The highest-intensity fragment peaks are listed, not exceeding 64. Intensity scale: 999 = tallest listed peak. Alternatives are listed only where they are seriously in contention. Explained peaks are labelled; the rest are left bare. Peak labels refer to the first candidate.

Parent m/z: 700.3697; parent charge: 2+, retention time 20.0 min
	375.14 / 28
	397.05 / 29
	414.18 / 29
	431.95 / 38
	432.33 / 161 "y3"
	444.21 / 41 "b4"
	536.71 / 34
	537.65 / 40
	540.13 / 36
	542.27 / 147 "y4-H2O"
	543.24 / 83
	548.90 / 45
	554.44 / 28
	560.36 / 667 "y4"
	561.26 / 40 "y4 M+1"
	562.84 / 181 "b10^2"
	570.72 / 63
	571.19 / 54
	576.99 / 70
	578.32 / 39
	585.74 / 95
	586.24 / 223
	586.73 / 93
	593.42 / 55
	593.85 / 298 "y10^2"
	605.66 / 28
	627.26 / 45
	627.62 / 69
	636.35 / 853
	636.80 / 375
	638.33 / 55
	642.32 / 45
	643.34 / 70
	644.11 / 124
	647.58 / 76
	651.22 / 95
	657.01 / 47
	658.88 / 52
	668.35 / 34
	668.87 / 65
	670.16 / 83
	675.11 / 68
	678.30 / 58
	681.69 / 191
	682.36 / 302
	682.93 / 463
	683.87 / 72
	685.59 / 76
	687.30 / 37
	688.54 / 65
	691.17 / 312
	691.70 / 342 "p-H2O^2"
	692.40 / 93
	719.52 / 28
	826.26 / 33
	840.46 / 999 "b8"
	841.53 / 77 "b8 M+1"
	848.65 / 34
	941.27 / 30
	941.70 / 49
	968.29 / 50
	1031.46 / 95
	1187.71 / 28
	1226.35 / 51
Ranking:
* GRTEIAPDQREK - 99%
Elemental formula: C57H98N20O21
Calculated monoisotopic mass: 1398.7215 Da
Share of listed intensity explained: 36%
Backbone bonds with an ion: 5 of 11
Residues whose order the peaks leave open: G1-R2, T3-E4, I5-D8, E11-K12

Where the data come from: Sampled organism(s): Arabidopsis thaliana. Recorded for this sample: strain: Col-0; material: seedlings; time: 12 days growth; extract: Strep-Tactin affinity purification of TST-AGO1 complexes. For digestion, trypsin was used. The instrument in this experiment was Orbitrap Fusion; ions were fragmented by CID. Fragment masses are of low resolution, good to about 0.5 m/z.